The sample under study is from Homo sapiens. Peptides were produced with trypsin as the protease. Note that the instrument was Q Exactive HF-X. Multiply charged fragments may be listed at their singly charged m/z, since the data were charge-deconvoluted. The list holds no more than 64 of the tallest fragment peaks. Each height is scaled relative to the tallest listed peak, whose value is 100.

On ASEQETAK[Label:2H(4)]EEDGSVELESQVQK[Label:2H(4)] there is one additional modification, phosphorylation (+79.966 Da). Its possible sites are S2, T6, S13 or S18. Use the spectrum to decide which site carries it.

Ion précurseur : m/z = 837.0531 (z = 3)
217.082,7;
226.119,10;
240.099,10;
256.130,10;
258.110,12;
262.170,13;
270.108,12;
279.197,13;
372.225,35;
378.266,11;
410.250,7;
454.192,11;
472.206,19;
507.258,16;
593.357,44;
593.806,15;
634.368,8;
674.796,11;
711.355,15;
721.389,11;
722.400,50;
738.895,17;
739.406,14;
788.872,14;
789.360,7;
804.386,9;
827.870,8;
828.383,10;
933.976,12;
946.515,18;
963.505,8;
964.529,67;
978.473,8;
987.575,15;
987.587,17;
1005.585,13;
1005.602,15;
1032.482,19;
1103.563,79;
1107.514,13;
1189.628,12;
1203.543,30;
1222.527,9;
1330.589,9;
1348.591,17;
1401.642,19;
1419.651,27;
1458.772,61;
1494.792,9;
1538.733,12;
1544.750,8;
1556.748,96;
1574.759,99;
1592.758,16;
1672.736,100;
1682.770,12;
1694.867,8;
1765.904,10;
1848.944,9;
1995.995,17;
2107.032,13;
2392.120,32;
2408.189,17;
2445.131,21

The ion evidence from y5 at 593.357, y6 at 722.400 and y8 at 964.529 matches a modified S13 and not a modification on S18. Agreement with b9 at 978.473 and b10 at 1107.514 is found for S13 but not for T6. ion(s): b9 at 978.473 and b10 at 1107.514 | fits: S13 | does not fit: S2. The residue carrying it is S13: ASEQETAK[Label:2H(4)]EEDGS[Phospho]VELESQVQK[Label:2H(4)].

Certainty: secure, 99%
Peak annotations:
m/z 262.170: y2-NH3
m/z 270.108: b3-H2O
m/z 279.197: y2
m/z 378.266: y3
m/z 593.357: y5
m/z 674.796: b13-H3PO4^2
m/z 722.400: y6
m/z 933.976: y17-H3PO4^2
m/z 946.515: y8-H2O
m/z 964.529: y8
m/z 978.473: b9
m/z 1107.514: b10
m/z 1348.591: b13-H3PO4
m/z 1694.867: y15-H3PO4
m/z 1765.904: y16-H3PO4
m/z 1995.995: y18-H3PO4